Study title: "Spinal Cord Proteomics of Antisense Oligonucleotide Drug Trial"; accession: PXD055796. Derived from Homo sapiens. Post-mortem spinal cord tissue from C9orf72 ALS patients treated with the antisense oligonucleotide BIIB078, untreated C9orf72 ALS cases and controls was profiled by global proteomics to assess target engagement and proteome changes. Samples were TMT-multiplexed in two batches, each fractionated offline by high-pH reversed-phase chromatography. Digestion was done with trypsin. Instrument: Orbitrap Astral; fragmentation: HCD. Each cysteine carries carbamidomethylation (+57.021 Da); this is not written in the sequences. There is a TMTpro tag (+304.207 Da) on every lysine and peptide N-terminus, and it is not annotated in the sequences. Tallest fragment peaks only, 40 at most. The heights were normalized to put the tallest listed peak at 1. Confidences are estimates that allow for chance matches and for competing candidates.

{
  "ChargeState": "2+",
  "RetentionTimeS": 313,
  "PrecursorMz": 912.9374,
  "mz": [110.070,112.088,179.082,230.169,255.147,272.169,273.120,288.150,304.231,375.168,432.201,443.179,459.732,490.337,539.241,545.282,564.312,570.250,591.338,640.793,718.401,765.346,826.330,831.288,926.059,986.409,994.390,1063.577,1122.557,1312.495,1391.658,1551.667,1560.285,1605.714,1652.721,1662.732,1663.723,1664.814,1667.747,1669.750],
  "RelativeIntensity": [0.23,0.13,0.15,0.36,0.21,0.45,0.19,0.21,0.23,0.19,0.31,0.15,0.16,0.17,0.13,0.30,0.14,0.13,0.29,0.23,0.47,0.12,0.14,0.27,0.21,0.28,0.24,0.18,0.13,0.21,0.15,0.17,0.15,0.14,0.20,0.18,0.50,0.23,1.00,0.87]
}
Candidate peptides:
1) EGQVLCCELCPR | 0.90
Molecular formula: C68[13C]7H126N20[15N]2O24S3; Calculated monoisotopic mass: 1823.8653 Da; Organism: Homo sapiens; Neutral mass: 1823.860 Da
Annotated peaks:
y2	272.169
y3	432.201
y4	545.282
y7	994.390
b4	718.401
y2-NH3	255.147
a3	591.338